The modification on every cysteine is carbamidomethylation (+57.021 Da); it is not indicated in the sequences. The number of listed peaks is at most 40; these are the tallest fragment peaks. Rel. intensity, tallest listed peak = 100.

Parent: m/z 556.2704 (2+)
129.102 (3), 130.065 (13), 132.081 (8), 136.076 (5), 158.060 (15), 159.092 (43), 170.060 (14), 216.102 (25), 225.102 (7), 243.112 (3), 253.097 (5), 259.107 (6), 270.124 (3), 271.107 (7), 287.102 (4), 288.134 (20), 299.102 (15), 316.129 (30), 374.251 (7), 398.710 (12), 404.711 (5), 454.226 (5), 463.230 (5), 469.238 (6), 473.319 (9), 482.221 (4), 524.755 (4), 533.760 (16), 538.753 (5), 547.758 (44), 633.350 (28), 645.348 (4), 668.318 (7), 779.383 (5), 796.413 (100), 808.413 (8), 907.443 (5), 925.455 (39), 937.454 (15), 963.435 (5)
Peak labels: 129.102: y_1-H2O+; 136.076: Y immonium; 159.092: W immonium; 288.134: a_2+; 316.129: b_2+; 374.251: y_3+; 398.710: y_6++; 454.226: y_7-H2O++; 463.230: y_7++; 473.319: y_4+; 547.758: p-NH3++; 633.350: y_5+; 779.383: y_6-NH3+; 796.413: y_6+; 907.443: y_7-H2O+; 925.455: y_7+
Proposed peptide: WEYCVRAK 0.99
Molecular formula: C50H74N14O13S; Mass error: -1.6 ppm; Share of listed intensity explained: 64%; Measured neutral mass: 1110.526 Da

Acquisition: Recorded for this sample: run type: standard. Fragmentation used: HCD. These are synthetic peptides, not a digest.